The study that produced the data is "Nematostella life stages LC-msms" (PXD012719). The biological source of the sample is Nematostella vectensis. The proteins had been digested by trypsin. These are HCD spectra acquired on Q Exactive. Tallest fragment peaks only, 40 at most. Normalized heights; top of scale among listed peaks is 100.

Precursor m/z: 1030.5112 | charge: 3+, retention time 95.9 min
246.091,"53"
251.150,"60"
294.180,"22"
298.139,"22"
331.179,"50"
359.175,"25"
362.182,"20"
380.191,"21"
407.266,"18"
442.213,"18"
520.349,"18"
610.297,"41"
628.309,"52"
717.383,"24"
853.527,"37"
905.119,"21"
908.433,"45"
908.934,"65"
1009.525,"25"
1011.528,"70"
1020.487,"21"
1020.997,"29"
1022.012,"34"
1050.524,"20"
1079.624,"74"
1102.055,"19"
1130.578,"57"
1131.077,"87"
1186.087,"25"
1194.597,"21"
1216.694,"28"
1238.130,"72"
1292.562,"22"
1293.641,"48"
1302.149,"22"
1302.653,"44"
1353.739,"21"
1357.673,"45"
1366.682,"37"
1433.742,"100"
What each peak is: 294.180 is y2 +FK; 407.266 is y3 +L; 520.349 is y4 +L; 853.527 is y7 +PHV; 1079.624 is y9 +PE; 1216.694 is y10 +H; 1353.739 is y11 +H; 1102.055 is y17²⁺; 1130.578 is y18²⁺ +G; 1194.597 is y19²⁺ +Q; 1238.130 is y20²⁺ +S; 1302.149 is y21²⁺ +Q; 246.091 is b3 +GMG; 359.175 is b4 +I; 1186.087 is y19-NH3²⁺; 1293.641 is y21-NH3²⁺; 1357.673 is y22-NH3²⁺; 331.179 is a4; 1131.077 is y18²⁺ isotope; 1302.653 is y21²⁺ isotope
Call: GMGIQQSQGWQQYMIHHPEPHVLLFK (confident)
Mods: none
Theoretical neutral mass: 3088.5164 Da
Bond coverage: 14 of 25
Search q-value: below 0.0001
Protein: Cyclin-dependent kinases regulatory subunit (NEMVEDRAFT_v1g240356, A7RSA5)
Protein positions: 45-70
Protein's organism: Nematostella vectensis
Precursor neutral mass: 3088.512 Da